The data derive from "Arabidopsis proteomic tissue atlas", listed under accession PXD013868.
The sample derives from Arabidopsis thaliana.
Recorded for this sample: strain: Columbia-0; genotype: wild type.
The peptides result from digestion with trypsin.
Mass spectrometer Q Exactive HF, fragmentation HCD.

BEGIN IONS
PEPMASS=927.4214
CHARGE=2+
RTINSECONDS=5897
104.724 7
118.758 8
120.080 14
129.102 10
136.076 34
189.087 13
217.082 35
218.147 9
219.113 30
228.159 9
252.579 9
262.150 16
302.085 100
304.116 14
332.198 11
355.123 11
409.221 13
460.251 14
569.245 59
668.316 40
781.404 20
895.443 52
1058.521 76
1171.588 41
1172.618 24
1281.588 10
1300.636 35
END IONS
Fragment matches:
y2	262.150
y3	409.221
y4	569.245
y5	668.316
y6	781.404
y7	895.443
y8	1058.521
y9	1171.588
y10	1300.636
b2	217.082
b3	304.116
a2	189.087
immonium F	120.080
immonium Y	136.076
Putative peptide: SESSYELYNLVC[Carbamidomethyl]FSR
Confidence: 99%
Calculated monoisotopic mass: 1852.8302 Da; Precursor mass error: -1.0 ppm; Measured neutral mass: 1852.828 Da